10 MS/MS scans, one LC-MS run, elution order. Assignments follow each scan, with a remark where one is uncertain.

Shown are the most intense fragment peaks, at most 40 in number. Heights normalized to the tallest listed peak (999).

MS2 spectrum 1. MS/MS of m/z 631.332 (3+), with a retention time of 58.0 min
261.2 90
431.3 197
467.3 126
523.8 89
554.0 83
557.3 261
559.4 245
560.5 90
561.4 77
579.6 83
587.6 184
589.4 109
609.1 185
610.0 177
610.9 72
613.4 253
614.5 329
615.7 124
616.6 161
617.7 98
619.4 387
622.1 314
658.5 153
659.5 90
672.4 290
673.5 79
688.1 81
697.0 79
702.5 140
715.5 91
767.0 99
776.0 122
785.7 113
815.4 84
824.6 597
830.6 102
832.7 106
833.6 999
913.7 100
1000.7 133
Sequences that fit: unidentified

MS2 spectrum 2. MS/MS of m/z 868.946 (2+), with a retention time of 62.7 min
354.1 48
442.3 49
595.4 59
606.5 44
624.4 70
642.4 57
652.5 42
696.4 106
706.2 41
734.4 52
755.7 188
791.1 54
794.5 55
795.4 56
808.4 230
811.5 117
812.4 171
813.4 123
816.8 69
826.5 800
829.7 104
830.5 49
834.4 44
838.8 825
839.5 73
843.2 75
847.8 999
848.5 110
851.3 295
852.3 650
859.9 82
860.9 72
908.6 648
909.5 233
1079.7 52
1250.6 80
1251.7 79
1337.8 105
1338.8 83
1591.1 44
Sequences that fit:
  QVTASGNK[+43.0058]PDTSFITK: 45%
  QVTASGNK[+43.0058]PDTSFLTK: 45%
I/L variants: identical fragment masses.
Peak annotations, taking the likeliest candidate: 908.6 = y8 | 755.7 = y14^2 | 812.4 = b8-NH3 | 811.5 = y7 | 696.4 = y6 | 1337.8 = y12 | 1338.8 = y12 M+1 | 859.9 = precursor-H2O^2 | 1250.6 = y11 | 1251.7 = y11 M+1 | 595.4 = y5 | 794.5 = y7-NH3 | 1079.7 = y9

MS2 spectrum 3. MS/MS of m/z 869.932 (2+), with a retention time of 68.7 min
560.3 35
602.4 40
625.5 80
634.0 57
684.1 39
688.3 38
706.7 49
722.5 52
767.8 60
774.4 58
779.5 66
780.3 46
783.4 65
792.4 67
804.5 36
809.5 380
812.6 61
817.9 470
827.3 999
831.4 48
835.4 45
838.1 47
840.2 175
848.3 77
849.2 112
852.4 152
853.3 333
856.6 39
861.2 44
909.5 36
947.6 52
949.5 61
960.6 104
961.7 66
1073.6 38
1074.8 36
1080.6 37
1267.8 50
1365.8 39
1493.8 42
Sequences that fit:
  DINEH[+57.0215]LSVGDEVQVK: 65%
  [+57.0215]-DINEHLSVGDEVQVK: 5%
Same sequence; the site is what is uncertain.
Peak annotations, taking the likeliest candidate: 960.6 = y9 | 961.7 = y9 M+1 | 779.5 = b6 | 812.6 = y14^2 | 774.4 = y7 | 947.6 = b8-H2O | 1267.8 = y11 | 861.2 = precursor-H2O^2 | 602.4 = y5 | 1365.8 = b12 | 856.6 = y8-NH3 | 1073.6 = y10

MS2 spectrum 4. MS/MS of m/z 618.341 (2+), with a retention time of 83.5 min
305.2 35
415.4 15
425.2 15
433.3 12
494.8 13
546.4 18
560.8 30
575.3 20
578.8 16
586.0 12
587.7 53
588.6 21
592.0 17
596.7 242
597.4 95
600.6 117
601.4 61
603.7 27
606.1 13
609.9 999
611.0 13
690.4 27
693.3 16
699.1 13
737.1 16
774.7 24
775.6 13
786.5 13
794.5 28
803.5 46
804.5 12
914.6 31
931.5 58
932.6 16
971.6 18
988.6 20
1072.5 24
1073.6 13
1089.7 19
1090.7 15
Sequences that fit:
  [+43.0058]-RLETFLQGTK: 85%
Formula: C54H90N16O17
Peak annotations: 931.5 = b7 | 803.5 = b6 | 305.2 = y3 | 914.6 = b7-NH3 | 794.5 = y7 | 690.4 = b5 | 1072.5 = b9-NH3 | 988.6 = b8 | 932.6 = b7 M+1 | 1073.6 = b9-NH3 M+1 | 804.5 = b6 M+1 | 433.3 = y4

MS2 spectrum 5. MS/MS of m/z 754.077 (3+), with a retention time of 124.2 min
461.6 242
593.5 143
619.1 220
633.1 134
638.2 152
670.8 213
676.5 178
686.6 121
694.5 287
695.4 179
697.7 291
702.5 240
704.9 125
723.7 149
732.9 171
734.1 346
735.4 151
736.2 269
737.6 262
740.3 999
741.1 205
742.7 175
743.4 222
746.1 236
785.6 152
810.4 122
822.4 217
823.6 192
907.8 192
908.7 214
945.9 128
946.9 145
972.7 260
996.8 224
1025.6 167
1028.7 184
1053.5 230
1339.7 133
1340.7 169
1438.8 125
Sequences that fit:
  [+43.0058]-IIVDRLGVDEADVKLEASFK: 35%
Peak annotations: 694.5 = y6 | 619.1 = y11^2 | 822.4 = y7 | 670.8 = b12^2 | 676.5 = y12^2 or y6-H2O | 735.4 = b6-H2O | 946.9 = y17^2 | 1339.7 = b12 | 1438.8 = b13 | 810.4 = b7

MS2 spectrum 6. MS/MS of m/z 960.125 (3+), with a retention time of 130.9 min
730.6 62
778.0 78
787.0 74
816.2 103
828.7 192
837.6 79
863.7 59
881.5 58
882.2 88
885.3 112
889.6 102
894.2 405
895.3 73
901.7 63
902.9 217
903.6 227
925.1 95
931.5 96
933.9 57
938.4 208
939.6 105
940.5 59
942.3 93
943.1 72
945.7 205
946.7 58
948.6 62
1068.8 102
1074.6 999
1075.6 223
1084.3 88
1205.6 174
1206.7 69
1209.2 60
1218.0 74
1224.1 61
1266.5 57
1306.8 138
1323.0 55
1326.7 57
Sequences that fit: no reliable match

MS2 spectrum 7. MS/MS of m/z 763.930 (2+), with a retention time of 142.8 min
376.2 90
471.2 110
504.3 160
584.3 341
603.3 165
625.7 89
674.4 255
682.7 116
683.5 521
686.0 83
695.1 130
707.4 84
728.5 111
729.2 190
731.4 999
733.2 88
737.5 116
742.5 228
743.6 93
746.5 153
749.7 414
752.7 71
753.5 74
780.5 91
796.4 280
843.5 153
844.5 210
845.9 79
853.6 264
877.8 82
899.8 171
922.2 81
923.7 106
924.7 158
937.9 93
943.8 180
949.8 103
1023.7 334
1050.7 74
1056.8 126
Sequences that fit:
  [+43.0058]-LGSAVIVLGAVQNDK: 85%
Formula: C66H115N19O22
Peak annotations: 731.4 = y7 | 683.5 = b7 | 584.3 = b6 | 1023.7 = b11 | 796.4 = b8 | 853.6 = b9 | 674.4 = y6 | 844.5 = y8 | 943.8 = y9 | 603.3 = y5 | 504.3 = y4 | 924.7 = b10 | 1056.8 = y10 | 471.2 = b5 | 376.2 = y3 | 686.0 = y14^2

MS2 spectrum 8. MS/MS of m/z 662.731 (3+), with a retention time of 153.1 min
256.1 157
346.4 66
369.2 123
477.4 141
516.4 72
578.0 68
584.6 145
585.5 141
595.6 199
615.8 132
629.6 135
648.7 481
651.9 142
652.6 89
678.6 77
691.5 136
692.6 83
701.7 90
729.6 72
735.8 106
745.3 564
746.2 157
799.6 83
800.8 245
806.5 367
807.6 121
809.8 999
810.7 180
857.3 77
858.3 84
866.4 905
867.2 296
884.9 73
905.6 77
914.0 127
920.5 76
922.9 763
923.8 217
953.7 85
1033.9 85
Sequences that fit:
  [+43.0058]-VLLESVLRQVDGFVIKK: 85%
Formula: C91H156N24O25
Peak annotations: 809.8 = y14^2 | 866.4 = y15^2 | 922.9 = y16^2 | 745.3 = y13^2 | 648.7 = b11^2 | 806.5 = y7 | 595.6 = y10^2 | 256.1 = b2 | 651.9 = y11^2 | 477.4 = b8^2 | 691.5 = y6 | 615.8 = y16^3 | 369.2 = b3 | 807.6 = y7 M+1 | 701.7 = y12^2 | 953.7 = b8 | 905.6 = y8 | 920.5 = b16^2 | 578.0 = y15^3 | 346.4 = y6^2

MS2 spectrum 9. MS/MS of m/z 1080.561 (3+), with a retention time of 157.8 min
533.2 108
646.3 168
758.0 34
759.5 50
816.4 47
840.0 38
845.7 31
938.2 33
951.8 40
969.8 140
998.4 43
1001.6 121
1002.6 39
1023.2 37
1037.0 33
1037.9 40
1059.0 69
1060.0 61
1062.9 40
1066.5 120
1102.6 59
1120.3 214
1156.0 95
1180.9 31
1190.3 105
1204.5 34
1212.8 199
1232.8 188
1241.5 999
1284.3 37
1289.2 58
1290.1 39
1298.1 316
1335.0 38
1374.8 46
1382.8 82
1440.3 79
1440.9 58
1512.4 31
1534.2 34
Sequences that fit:
  [+43.0058]-GFIDGLLGNASTLSTAAVQEELAHILLEGEK: 40%
Peak annotations: 1241.5 = y24^2 | 1298.1 = y25^2 | 1120.3 = y21^2 | 1212.8 = y23^2 | 646.3 = b6 | 969.8 = y18^2 | 1001.6 = b10 | 533.2 = b5 | 1156.0 = y22^2 | 1382.8 = y27^2 | 1440.3 = y28^2 | 759.5 = b7 | 816.4 = b8 | 1002.6 = b10 M+1 | 840.0 = y15^2

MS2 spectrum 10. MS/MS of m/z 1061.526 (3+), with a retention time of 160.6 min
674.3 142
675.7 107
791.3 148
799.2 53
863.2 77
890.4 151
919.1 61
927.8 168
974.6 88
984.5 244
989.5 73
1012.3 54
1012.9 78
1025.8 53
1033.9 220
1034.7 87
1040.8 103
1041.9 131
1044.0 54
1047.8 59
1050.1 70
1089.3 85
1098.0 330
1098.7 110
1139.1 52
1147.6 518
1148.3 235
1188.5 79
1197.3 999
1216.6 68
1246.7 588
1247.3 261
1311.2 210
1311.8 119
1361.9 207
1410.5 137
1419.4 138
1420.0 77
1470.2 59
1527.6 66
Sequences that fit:
  [+43.0058]-SDTDTEVVVQVIEQFVNGGLETEEAFRK: 35%
Peak annotations: 1246.7 = y22^2 | 1147.6 = y20^2 | 1098.0 = y19^2 | 984.5 = y17^2 | 1033.9 = y18^2 | 927.8 = y16^2 | 890.4 = b8 | 791.3 = b7 | 674.3 = b6-H2O | 675.7 = y12^2 | 989.5 = b9 | 1216.6 = b11 | 799.2 = y14^2

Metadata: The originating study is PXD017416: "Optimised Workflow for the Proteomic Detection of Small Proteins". Sample from Bacillus subtilis subsp. subtilis str. 168. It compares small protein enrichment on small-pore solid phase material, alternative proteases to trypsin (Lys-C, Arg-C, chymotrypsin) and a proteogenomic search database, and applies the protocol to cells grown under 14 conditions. Recorded for this sample: strain: 168 trp+; material: cells; extract: Lys-C digest; method: LTQ Orbitrap Elite, CID. Proteins were digested with trypsin. Dissociation method: CID. Expect fragment mass errors of up to 0.5 m/z.